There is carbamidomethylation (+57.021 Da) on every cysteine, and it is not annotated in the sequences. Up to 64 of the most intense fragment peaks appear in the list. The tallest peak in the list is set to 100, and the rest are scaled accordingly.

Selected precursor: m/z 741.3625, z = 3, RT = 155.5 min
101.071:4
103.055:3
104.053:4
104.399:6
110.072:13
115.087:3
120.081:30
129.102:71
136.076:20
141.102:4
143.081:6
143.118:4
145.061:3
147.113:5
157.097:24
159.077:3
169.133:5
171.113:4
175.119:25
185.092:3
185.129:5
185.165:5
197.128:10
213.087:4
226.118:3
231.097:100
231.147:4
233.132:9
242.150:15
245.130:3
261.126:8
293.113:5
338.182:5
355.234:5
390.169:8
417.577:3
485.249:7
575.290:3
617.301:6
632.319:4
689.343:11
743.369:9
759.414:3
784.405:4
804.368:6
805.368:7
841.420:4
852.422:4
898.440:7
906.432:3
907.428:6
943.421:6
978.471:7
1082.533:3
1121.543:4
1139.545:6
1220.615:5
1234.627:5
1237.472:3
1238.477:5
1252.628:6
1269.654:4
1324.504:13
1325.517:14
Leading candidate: AAVIYEHGGPGSIKYETAFPD (high, 90%)
Modified residues: none; Molecular formula: C102H148N24O32; Mass error: -1.6 ppm; Bond coverage: 9 of 20; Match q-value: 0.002; Taxon: Bordetella bronchiseptica; Precursor neutral mass: 2221.066 Da; Cleavage: one end was not made by the enzyme; Order not shown by the fragments: Y5-H7, P10-S12, K14-F19, P20-D21
Marked peaks: 231.097 -> y2 +PD, 143.081 -> b2 +AA, 242.150 -> b3 +V, 355.234 -> b4 +I, 784.405 -> b7 +YEH, 841.420 -> b8 +G, 898.440 -> b9 +G, 1139.545 -> b12 +PGS, 1252.628 -> b13 +I, 213.087 -> y2-H2O, 1121.543 -> b12-H2O, 1234.627 -> b13-H2O, 115.087 -> a2, 110.072 -> H immonium, 120.081 -> F immonium, 136.076 -> Y immonium

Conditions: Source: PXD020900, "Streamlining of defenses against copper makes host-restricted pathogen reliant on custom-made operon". Sample from Bordetella bronchiseptica. Experimental condition: material: cells; medium: Stainer-Scholte medium. Proteolysis was carried out with trypsin. Data were collected on Q Exactive.